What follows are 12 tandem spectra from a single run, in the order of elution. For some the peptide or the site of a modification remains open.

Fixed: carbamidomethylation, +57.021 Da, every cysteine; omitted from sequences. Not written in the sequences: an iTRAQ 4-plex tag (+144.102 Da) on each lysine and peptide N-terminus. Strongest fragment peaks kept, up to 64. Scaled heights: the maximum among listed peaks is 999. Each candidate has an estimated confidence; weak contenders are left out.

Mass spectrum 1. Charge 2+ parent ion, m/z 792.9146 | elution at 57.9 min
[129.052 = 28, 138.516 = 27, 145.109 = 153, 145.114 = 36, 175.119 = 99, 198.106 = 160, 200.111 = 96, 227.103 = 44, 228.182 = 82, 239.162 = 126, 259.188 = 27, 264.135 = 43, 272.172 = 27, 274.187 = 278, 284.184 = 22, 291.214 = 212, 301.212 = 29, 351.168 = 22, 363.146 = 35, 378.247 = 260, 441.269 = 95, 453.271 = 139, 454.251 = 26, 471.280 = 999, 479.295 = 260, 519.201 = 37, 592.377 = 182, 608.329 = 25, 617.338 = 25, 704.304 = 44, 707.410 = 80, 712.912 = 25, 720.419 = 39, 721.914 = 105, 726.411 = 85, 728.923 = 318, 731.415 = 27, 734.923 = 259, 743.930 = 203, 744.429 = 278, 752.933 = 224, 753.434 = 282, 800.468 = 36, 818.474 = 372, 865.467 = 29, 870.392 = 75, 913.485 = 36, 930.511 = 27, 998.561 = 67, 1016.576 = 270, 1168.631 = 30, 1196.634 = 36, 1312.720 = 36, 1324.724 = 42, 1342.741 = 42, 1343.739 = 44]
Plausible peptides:
* RST[+79.9663]PTPELTSK: leaning
* RS[+79.9663]TPTPELTSK: doubtful
* RSTPT[+79.9663]PELTSK: doubtful
Too few site-determining ions to place the modification firmly.
Assigned peaks, taking the likeliest candidate: 291.214 y1 +K; 378.247 y2 +S; 479.295 y3 +T; 592.377 y4 +L; 818.474 y6 +PE; 1016.576 y8 +PT; 301.212 b1 +R; 274.187 y1-NH3; 800.468 y6-H2O; 998.561 y8-H2O; 471.280 b3-H3PO4; 1196.634 b10-H3PO4; 743.930 precursor-H3PO4^2; 227.103 int. PE; 145.109 tag ion; 744.429 precursor-H3PO4^2 isotope

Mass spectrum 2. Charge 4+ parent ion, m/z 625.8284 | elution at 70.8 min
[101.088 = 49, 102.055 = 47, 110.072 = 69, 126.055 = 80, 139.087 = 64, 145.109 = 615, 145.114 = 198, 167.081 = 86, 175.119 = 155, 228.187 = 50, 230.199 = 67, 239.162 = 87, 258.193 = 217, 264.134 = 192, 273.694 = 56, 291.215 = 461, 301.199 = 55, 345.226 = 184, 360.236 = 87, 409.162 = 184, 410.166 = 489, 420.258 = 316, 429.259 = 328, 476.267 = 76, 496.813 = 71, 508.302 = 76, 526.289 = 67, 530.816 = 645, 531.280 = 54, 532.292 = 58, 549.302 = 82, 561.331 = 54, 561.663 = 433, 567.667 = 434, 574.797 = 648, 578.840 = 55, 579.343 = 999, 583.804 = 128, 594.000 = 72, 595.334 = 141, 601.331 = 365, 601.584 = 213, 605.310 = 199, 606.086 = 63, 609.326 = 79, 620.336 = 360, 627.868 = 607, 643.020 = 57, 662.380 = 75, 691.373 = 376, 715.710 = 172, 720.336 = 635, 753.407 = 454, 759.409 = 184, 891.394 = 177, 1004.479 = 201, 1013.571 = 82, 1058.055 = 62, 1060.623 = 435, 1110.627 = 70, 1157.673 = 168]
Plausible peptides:
* LSMEDSKS[+79.9663]PPPKAAEEK: fairly confident
Assigned peaks: 291.215 y1 +K; 420.258 y2 +E; 549.302 y3 +E; 620.336 y4 +A; 691.373 y5 +A; 1060.623 y7 +PK; 530.816 y7^2; 1157.673 y8 +P; 579.343 y8^2; 627.868 y9^2 +P; 258.193 b1 +L; 345.226 b2 +S; 476.267 b3 +M; 605.310 b4 +E; 720.336 b5 +D; 662.380 y10-H3PO4^2; 574.797 b8-H3PO4^2; 230.199 a1; 601.331 precursor-H3PO4^4; 360.236 int. SK; 102.055 Imm-E; 145.109 tag ion; 601.584 precursor-H3PO4^4 isotope

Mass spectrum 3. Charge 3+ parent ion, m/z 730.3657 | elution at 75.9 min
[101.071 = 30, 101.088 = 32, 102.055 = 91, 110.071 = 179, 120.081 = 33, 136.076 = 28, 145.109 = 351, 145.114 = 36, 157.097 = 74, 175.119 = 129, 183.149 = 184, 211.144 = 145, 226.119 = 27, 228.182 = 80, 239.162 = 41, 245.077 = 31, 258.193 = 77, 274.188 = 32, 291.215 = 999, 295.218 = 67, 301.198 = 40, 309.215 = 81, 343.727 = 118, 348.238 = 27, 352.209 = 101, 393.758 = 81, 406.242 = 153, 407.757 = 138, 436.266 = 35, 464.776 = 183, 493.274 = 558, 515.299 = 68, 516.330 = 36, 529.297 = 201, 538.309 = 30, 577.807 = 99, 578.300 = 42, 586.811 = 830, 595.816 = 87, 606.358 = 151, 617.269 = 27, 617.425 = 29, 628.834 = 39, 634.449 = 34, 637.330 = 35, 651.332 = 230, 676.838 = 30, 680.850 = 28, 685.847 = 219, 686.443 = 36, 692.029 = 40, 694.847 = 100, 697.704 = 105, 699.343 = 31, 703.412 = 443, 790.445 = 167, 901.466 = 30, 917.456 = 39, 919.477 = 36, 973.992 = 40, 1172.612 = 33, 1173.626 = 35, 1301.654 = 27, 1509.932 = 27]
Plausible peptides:
* LSKS[+79.9663]QGGEDESPLSDK: confident
Assigned peaks: 291.215 y1 +K; 406.242 y2 +D; 493.274 y3 +S; 606.358 y4 +L; 703.412 y5 +P; 352.209 y5^2; 790.445 y6 +S; 919.477 y7 +E; 258.193 b1 +L; 617.425 b3 +SK; 309.215 b3^2; 274.188 y1-NH3; 901.466 y7-H2O; 917.456 y15-H3PO4^2; 686.443 b4-H3PO4; 343.727 b4-H3PO4^2; 407.757 b5-H3PO4^2; 436.266 b6-H3PO4^2; 464.776 b7-H3PO4^2; 529.297 b8-H3PO4^2; 1172.612 b9-H3PO4; 586.811 b9-H3PO4^2; 1301.654 b10-H3PO4; 651.332 b10-H3PO4^2; 694.847 b11-H3PO4^2; 697.704 precursor-H3PO4^3; 183.149 int. PL-CO; 211.144 int. PL; 245.077 int. ED; 101.071 Imm-Q; 102.055 Imm-E; 145.109 tag ion; 1173.626 b9-H3PO4 isotope

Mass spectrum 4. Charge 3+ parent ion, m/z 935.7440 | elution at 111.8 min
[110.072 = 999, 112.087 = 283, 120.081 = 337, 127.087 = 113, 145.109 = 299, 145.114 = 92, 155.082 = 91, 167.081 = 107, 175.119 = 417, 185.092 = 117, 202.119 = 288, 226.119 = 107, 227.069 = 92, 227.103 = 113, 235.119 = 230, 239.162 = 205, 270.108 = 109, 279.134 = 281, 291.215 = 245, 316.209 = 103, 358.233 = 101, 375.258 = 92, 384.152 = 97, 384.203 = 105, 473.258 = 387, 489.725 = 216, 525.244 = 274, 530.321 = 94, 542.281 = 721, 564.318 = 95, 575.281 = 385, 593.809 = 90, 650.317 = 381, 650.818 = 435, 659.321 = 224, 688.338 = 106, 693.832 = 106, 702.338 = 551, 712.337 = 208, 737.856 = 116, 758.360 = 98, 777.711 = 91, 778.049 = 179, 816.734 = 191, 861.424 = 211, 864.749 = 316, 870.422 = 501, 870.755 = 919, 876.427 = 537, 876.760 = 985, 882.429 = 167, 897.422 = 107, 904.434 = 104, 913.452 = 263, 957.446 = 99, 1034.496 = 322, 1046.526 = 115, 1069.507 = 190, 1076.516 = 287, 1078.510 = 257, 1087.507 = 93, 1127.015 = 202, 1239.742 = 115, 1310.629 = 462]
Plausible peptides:
* GRDS[+79.9663]PYQSRGS[+79.9663]PHYFSPFRPY: leaning
* GRDS[+79.9663]PYQS[+79.9663]RGSPHYFSPFRPY: doubtful
Too few site-determining ions to place the modification firmly.
Assigned peaks, taking the likeliest candidate: 279.134 y2 +PY; 913.452 y7; 1076.516 y8 +Y; 1310.629 y10 +PH; 358.233 b2 +GR; 473.258 b3 +D; 904.434 y15-H3PO4^2; 1034.496 y17-H3PO4^2; 542.281 b4-H3PO4; 110.072 Imm-H; 112.087 Imm-R-NH3; 120.081 Imm-F; 145.109 tag ion

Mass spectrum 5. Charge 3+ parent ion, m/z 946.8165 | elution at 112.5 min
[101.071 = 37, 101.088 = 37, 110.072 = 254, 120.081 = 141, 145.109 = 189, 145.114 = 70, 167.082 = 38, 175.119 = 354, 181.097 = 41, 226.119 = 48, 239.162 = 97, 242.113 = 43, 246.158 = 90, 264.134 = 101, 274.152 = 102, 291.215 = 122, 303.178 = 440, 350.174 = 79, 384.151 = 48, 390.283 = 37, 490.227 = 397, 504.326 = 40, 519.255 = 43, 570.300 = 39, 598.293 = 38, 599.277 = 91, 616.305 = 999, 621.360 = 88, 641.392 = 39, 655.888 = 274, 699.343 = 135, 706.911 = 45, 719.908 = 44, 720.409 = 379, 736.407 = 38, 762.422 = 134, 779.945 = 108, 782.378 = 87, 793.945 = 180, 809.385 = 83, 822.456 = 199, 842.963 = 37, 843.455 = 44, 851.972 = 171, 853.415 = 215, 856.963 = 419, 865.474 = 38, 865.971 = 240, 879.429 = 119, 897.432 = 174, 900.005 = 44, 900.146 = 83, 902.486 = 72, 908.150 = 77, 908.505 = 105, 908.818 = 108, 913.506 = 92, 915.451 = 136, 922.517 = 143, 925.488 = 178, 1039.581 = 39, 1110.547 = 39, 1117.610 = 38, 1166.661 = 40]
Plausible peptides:
* ETDKYIKEFGSLPTT[+79.9663]PSEQR: fairly confident
* ETDKYIKEFGS[+79.9663]LPTTPSEQR: doubtful
Too few site-determining ions to place the modification firmly.
Assigned peaks, taking the likeliest candidate: 175.119 y1 +R; 303.178 y2 +Q; 519.255 y4 +SE; 616.305 y5 +P; 274.152 b1 +E; 490.227 b3 +TD; 762.422 b4 +K; 925.488 b5 +Y; 655.888 b7^2 +IK; 720.409 b8^2 +E; 793.945 b9^2 +F; 822.456 b10^2 +G; 865.971 b11^2 +S; 922.517 b12^2 +L; 598.293 y5-H2O; 599.277 y5-NH3; 699.343 y6-H3PO4; 350.174 y6-H3PO4^2; 856.963 b11-H2O^2; 913.506 b12-H2O^2; 246.158 a1; 101.071 Imm-Q; 120.081 Imm-F; 145.109 tag ion

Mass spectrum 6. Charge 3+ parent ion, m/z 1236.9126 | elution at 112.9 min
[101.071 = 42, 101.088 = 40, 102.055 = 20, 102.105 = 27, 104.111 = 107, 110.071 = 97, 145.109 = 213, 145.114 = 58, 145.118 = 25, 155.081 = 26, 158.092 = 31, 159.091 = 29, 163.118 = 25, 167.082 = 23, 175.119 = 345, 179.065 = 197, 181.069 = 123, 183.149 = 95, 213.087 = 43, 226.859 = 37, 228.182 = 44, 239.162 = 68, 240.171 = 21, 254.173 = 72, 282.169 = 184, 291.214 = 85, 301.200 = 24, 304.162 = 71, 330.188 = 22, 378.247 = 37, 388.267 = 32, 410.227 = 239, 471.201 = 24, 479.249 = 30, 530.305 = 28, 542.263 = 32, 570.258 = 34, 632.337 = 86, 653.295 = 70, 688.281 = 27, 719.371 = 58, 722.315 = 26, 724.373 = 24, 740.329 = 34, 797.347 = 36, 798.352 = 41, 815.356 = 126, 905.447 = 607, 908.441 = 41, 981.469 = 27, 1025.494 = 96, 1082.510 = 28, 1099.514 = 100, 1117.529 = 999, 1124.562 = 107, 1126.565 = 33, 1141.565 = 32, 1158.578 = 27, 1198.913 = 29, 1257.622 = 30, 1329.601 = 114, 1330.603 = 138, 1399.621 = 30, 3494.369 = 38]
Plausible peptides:
* HQCTSGPIVTLQGNDKSTS[+79.9663]PDPDWSSQLER: doubtful
* HQCTSGPIVT[+79.9663]LQGNDKSTSPDPDWSSQLER: doubtful
* HQCTSGPIVTLQGNDKS[+79.9663]TSPDPDWSSQLER: doubtful
* HQCTSGPIVTLQGNDKST[+79.9663]SPDPDWSSQLER: doubtful
Too few site-determining ions to place the modification firmly.
Assigned peaks, taking the likeliest candidate: 175.119 y1 +R; 304.162 y2 +E; 632.337 y5 +SQL; 719.371 y6 +S; 905.447 y7 +W; 1117.529 y9 +PD; 1329.601 y11 +PD; 282.169 b1 +H; 410.227 b2 +Q; 570.258 b3 +C; 815.356 b6 +TSG; 1025.494 b8 +PI; 1124.562 b9 +V; 158.092 y1-NH3; 1099.514 y9-H2O; 653.295 b4-H2O; 740.329 b5-H2O; 797.347 b6-H2O; 254.173 a1; 542.263 a3; 155.081 int. GP; 213.087 int. PD; 101.071 Imm-Q; 102.055 Imm-E; 110.071 Imm-H; 159.091 Imm-W; 145.109 tag ion; 1330.603 y11 isotope

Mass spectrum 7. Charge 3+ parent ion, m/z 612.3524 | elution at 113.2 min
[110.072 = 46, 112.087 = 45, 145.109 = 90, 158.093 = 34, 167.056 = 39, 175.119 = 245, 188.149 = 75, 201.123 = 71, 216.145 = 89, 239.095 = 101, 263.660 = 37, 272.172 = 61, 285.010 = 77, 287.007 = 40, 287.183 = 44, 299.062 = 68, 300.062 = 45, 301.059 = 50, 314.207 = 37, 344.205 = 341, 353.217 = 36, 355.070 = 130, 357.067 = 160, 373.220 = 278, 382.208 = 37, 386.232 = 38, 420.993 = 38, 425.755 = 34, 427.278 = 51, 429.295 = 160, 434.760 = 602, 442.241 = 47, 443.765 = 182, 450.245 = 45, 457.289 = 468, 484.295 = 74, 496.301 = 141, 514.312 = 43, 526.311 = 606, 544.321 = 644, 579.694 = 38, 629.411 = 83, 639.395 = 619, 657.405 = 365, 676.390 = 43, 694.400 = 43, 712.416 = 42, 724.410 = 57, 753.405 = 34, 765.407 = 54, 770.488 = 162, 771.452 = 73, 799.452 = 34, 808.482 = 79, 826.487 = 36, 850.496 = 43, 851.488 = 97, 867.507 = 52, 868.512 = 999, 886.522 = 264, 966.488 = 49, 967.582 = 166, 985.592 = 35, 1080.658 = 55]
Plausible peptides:
* AAGISLIVPGKS[+79.9663]PTR: confident
Assigned peaks: 175.119 y1 +R; 373.220 y3 +PT; 966.488 y7; 216.145 b1 +A; 287.183 b2 +A; 344.205 b3 +G; 457.289 b4 +I; 544.321 b5 +S; 657.405 b6 +L; 770.488 b7 +I; 158.093 y1-NH3; 442.241 y4-H3PO4; 386.232 y6-H3PO4^2; 868.512 y7-H3PO4; 434.760 y7-H3PO4^2; 967.582 y8-H3PO4; 484.295 y8-H3PO4^2; 1080.658 y9-H3PO4; 526.311 b5-H2O; 639.395 b6-H2O; 188.149 a1; 429.295 a4; 629.411 a6; 579.694 precursor-H3PO4^3; 201.123 int. IS; 314.207 int. ISL; 427.278 int. PGK; 112.087 Imm-R-NH3; 145.109 tag ion

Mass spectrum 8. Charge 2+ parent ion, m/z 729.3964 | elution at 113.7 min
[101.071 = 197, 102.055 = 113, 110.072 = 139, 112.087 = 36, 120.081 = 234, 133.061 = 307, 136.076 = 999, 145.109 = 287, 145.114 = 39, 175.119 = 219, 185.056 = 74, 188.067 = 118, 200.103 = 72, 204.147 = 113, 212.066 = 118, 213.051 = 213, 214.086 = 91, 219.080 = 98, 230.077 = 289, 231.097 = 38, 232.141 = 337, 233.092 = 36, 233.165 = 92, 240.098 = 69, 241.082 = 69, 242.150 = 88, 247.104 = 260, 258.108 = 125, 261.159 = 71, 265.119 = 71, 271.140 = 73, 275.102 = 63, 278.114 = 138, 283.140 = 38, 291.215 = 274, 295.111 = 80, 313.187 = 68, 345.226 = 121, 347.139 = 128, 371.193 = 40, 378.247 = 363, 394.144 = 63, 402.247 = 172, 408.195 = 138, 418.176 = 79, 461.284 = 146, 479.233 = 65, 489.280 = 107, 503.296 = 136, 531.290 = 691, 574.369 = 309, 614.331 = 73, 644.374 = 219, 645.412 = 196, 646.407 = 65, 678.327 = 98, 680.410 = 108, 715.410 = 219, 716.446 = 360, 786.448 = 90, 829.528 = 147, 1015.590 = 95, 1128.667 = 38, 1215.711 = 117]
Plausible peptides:
* SLGEIAALT[+79.9663]SK: confident
Assigned peaks: 291.215 y1 +K; 378.247 y2 +S; 232.141 b1 +S; 345.226 b2 +L; 402.247 b3 +G; 531.290 b4 +E; 644.374 b5 +I; 715.410 b6 +A; 786.448 b7 +A; 461.284 y3-H3PO4; 574.369 y4-H3PO4; 645.412 y5-H3PO4; 716.446 y6-H3PO4; 829.528 y7-H3PO4; 1015.590 y9-H3PO4; 1128.667 y10-H3PO4; 204.147 a1; 503.296 a4; 680.410 precursor-H3PO4^2; 371.193 int. GEIA; 102.055 Imm-E; 145.109 tag ion

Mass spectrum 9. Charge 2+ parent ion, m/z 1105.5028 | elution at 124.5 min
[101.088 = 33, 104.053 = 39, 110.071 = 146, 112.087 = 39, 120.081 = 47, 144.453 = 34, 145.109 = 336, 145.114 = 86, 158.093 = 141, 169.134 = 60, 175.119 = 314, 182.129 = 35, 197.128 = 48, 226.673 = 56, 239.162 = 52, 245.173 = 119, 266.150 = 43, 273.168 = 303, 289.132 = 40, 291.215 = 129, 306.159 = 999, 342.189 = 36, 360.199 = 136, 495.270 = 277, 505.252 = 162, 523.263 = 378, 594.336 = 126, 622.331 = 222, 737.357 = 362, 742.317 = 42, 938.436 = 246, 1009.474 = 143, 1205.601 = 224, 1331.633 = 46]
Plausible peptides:
* QSYVDTS[+79.9663]PVAPVSYADMR: fairly confident
* QSYVDT[+79.9663]SPVAPVSYADMR: doubtful
Too few site-determining ions to place the modification firmly.
Assigned peaks, taking the likeliest candidate: 175.119 y1 +R; 306.159 y2 +M; 742.317 y6; 938.436 y8 +PV; 1009.474 y9 +A; 1205.601 y11 +PV; 273.168 b1 +Q; 360.199 b2 +S; 523.263 b3 +Y; 622.331 b4 +V; 737.357 b5 +D; 158.093 y1-NH3; 289.132 y2-NH3; 342.189 b2-H2O; 245.173 a1; 495.270 a3; 594.336 a4; 169.134 int. PV-CO; 197.128 int. PV; 104.053 Imm-M; 112.087 Imm-R-NH3; 145.109 tag ion

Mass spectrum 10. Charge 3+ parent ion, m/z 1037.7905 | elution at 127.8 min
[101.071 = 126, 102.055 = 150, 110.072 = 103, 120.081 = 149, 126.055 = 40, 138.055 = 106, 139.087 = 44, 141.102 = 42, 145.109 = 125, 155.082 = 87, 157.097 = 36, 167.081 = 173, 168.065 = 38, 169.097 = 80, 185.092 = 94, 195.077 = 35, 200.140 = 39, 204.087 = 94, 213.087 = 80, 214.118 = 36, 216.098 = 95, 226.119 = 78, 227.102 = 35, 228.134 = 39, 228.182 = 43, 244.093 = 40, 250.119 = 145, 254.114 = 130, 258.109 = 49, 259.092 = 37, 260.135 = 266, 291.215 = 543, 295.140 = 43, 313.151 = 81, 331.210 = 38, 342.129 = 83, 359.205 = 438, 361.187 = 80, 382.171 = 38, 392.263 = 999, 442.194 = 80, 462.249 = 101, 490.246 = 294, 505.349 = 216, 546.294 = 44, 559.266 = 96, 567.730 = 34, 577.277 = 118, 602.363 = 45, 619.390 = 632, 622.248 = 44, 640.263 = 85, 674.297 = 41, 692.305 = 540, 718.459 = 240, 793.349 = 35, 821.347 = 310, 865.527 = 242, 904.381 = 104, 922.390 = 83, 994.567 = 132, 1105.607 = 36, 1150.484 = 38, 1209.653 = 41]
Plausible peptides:
* DVMSDETNNEETES[+79.9663]PSQEFVNITK: fairly confident
* DVMSDETNNEET[+79.9663]ESPSQEFVNITK: doubtful
Too few site-determining ions to place the modification firmly.
Assigned peaks, taking the likeliest candidate: 291.215 y1 +K; 392.263 y2 +T; 505.349 y3 +I; 619.390 y4 +N; 718.459 y5 +V; 865.527 y6 +F; 994.567 y7 +E; 1209.653 y9 +SQ; 260.135 b1 +D; 359.205 b2 +V; 490.246 b3 +M; 577.277 b4 +S; 692.305 b5 +D; 821.347 b6 +E; 922.390 b7 +T; 1150.484 b9 +NN; 602.363 y4-NH3; 1105.607 y8-NH3; 559.266 b4-H2O; 674.297 b5-H2O; 904.381 b7-H2O; 331.210 a2; 462.249 a3; 793.349 a6; 157.097 int. PS-CO; 167.081 int. PS-H2O; 185.092 int. PS; 200.140 int. NI-CO; 214.118 int. VN; 216.098 int. TN; 228.134 int. NI; 244.093 int. NE; 258.109 int. QE; 259.092 int. EE; 295.140 int. PSQ-H2O; 313.151 int. PSQ; 361.187 int. FVN; 442.194 int. PSQE; 101.071 Imm-Q; 102.055 Imm-E; 120.081 Imm-F; 145.109 tag ion

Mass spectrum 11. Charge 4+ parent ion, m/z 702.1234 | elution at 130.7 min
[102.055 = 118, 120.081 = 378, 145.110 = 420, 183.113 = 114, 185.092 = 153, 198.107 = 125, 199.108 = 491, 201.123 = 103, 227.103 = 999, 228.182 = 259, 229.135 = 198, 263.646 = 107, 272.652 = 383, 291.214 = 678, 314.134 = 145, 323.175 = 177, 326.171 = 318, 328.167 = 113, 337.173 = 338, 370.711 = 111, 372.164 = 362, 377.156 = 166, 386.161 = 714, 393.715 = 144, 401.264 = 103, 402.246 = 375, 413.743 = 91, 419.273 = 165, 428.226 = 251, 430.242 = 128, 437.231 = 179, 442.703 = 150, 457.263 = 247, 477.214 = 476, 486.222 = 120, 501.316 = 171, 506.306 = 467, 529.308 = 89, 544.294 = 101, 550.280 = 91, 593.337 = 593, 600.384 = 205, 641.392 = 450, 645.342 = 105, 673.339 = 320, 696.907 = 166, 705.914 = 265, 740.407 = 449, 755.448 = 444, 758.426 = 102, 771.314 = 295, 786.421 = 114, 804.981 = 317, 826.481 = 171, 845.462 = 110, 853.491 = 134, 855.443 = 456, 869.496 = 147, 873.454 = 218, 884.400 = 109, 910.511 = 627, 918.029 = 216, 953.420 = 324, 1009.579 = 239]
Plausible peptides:
* RSS[+79.9663]SELSPEVVEKVGLFSSQK: leaning
* RS[+79.9663]SSELSPEVVEKVGLFSSQK: doubtful
* RSSS[+79.9663]ELSPEVVEKVGLFSSQK: doubtful
Too few site-determining ions to place the modification firmly.
Assigned peaks, taking the likeliest candidate: 291.214 y1 +K; 419.273 y2 +Q; 506.306 y3 +S; 593.337 y4 +S; 740.407 y5 +F; 853.491 y6 +L; 910.511 y7 +G; 1009.579 y8 +V; 641.392 y9^2 +K; 705.914 y10^2 +E; 755.448 y11^2 +V; 804.981 y12^2 +V; 869.496 y13^2 +E; 918.029 y14^2 +P; 771.314 b5; 386.161 b5^2; 884.400 b6 +L; 442.703 b6^2; 486.222 b7^2 +S; 401.264 y2-H2O; 402.246 y2-NH3; 696.907 y10-H2O^2; 457.263 b3-H3PO4; 229.135 b3-H3PO4^2; 544.294 b4-H3PO4; 272.652 b4-H3PO4^2; 673.339 b5-H3PO4; 337.173 b5-H3PO4^2; 377.156 b5-H2O^2; 786.421 b6-H3PO4; 393.715 b6-H3PO4^2; 873.454 b7-H3PO4; 953.420 b7-H2O; 437.231 b7-H3PO4^2; 477.214 b7-H2O^2; 550.280 b9-H3PO4^2; 183.113 int. LS-H2O; 185.092 int. SP; 199.108 int. PE-CO; 201.123 int. LS; 227.103 int. PE; 314.134 int. SPE; 326.171 int. PEV; 501.316 int. VEK; 600.384 int. VVEK; 826.481 int. PEVVEK; 102.055 Imm-E; 120.081 Imm-F; 145.110 tag ion

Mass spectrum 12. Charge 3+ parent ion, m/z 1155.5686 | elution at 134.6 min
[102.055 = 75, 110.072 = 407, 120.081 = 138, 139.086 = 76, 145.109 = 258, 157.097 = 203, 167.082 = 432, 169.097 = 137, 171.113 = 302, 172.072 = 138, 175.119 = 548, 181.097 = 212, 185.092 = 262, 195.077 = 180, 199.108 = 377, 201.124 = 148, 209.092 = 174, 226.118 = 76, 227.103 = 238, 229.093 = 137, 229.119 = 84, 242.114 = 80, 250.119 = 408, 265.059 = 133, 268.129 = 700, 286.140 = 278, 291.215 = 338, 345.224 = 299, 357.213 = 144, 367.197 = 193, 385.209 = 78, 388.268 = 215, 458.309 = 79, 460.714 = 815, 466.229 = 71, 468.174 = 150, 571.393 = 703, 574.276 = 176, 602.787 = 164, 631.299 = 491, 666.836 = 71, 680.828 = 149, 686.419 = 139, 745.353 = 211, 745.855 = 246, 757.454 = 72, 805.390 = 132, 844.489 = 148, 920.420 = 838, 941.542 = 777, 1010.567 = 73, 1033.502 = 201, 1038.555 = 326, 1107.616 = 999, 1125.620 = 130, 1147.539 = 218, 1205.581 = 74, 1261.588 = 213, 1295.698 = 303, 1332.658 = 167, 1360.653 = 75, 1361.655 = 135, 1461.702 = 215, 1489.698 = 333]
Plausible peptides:
* RDTSSNDINGGVEPTPSTVSTPS[+79.9663]PSADLLGLR: fairly confident
Assigned peaks: 175.119 y1 +R; 345.224 y3 +GL; 458.309 y4 +L; 571.393 y5 +L; 686.419 y6 +D; 757.454 y7 +A; 844.489 y8 +S; 941.542 y9 +P; 805.390 b6; 920.420 b7 +D; 460.714 b7^2; 1033.502 b8 +I; 1147.539 b9 +N; 574.276 b9^2; 602.787 b10^2 +G; 1261.588 b11 +G; 631.299 b11^2; 1360.653 b12 +V; 680.828 b12^2; 1489.698 b13 +E; 745.353 b13^2; 1010.567 y10-H3PO4; 1107.616 y11-H3PO4; 1295.698 y13-H3PO4; 1332.658 a12; 1461.702 a13; 157.097 int. GV; 167.082 int. PS-H2O; 171.113 int. LG; 172.072 int. NG; 181.097 int. PT-H2O; 185.092 int. PS; 199.108 int. PT; 201.124 int. TV; 209.092 int. EP-H2O; 227.103 int. EP; 229.093 int. NGG; 229.119 int. DI; 265.059 int. PS[+79.9663]; 268.129 int. GVE-H2O; 286.140 int. GVE; 385.209 int. PSTV; 102.055 Imm-E; 145.109 tag ion; 745.855 b13^2 isotope

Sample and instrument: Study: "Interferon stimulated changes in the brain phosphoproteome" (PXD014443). This one is from Mus musculus. Sample details: material: primary astrocytes; extract: singly phosphorylated peptides; fraction: 2. The proteins underwent trypsin digestion. Mass spectrometer used: Q Exactive.